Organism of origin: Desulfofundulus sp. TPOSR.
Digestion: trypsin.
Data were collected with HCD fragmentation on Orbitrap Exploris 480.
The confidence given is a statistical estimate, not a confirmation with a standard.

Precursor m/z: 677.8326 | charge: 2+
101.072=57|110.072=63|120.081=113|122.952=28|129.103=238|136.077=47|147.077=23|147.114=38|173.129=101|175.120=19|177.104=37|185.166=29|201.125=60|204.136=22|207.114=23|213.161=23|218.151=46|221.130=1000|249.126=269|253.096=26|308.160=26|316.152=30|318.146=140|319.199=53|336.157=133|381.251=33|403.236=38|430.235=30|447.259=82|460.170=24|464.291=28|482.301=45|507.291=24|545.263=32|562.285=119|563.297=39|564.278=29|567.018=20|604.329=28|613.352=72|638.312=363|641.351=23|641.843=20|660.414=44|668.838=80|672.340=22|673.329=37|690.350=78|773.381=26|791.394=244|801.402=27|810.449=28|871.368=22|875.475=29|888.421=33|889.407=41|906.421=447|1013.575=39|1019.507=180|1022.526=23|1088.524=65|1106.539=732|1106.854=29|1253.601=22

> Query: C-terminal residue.
K (lysine).

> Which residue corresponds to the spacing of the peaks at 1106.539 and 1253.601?
The gap comes to 147.062. The residue that fits is phenylalanine (F), residue mass 147.068.

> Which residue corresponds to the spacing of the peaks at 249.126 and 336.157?
Gap of 87.031 observed, consistent with residue mass 87.032 for serine (S).

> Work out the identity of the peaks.
147.11 is y1, 218.15 is y2, 319.20 is y3, 447.26 is y4, 562.29 is y5, 690.35 is y6, 791.39 is y7, 906.42 is y8, 1019.51 is y9, 1106.54 is y10, 1253.60 is y11, 249.13 is b2, 336.16 is b3, 129.10 is y1-H2O, 201.13 is y2-NH3, 430.24 is y4-NH3, 545.26 is y5-NH3, 672.34 is y6-H2O, 773.38 is y7-H2O, 1088.52 is y10-H2O, 318.15 is b3-H2O, 221.13 is a2, 308.16 is a3, 316.15 is SLD internal, 460.17 is DTQD internal, 101.07 is imm(Q), 120.08 is imm(F)

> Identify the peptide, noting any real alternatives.
TFSLDTQDQTAK
Probability correct: 99%

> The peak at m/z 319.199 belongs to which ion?
m/z 319.199 is y3: the last 3 residues (TAK), charge 1+.

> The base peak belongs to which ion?
mz=221.130; ion=a2; description=the first 2 residues (TF), charge 1+, minus CO

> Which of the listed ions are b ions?
b2 and b3.

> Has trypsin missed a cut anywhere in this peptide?
Missed cleavages: none.